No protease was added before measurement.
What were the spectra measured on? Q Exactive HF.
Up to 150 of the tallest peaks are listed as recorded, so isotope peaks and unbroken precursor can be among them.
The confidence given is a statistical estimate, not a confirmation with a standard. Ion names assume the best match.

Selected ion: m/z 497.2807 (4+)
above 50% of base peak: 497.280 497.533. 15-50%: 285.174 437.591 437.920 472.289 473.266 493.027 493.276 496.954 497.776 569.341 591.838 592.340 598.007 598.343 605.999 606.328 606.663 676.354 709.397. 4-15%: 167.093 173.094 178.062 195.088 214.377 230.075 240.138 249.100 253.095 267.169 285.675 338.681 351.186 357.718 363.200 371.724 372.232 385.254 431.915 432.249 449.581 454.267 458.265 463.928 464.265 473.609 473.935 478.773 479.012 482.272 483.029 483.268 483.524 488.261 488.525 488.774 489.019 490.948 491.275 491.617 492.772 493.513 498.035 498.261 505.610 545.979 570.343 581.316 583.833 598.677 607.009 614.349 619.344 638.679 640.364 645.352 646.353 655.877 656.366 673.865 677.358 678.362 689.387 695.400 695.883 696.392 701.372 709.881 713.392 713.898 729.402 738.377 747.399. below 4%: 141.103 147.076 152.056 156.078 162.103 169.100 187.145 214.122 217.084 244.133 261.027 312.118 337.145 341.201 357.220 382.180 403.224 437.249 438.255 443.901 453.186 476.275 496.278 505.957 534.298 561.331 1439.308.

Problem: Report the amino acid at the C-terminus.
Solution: Proline, i.e. P.

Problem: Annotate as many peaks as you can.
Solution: y3 +LRP = 385.254 | y4 +S = 472.289 | y5 +P = 569.341 | y5++ = 285.174 | y10++ = 591.838 | y11++ +K = 655.877 | y11+++ = 437.591 | y12++ +D = 713.392 | y14+++ +PL = 545.979 | y15+++ +R = 598.007 | y16++++ +H = 483.029 | b2 +GH = 195.088 | b3 +R = 351.186 | b5 +PL = 561.331 | b6 +D = 676.354 | b6++ = 338.681 | b11++ = 673.865 | b11+++ = 449.581 | b12++ +A = 709.397 | b12+++ = 473.266 | b13+++ +P = 505.610 | b8-NH3++ = 458.265 | a2 = 167.093 | precursor-H2O++++ = 492.772 | precursor-NH3++++ = 493.027 | precursor++++ = 497.280 | int(PLDK) = 454.267 | int(RPLD) = 482.272 | y5++ isotope = 285.675 | precursor-NH3++++ isotope = 493.276 | precursor++++ isotope = 497.533 | y5 isotope = 570.343 | y10++ isotope = 592.340 | y15+++ isotope = 598.343 | y15+++ 2nd isotope = 598.677 | b6 isotope = 677.358 | b6 2nd isotope = 678.362 | y12++ isotope = 713.898

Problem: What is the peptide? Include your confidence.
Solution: GHRPLDKKREEAPSLRP (confidence 99%)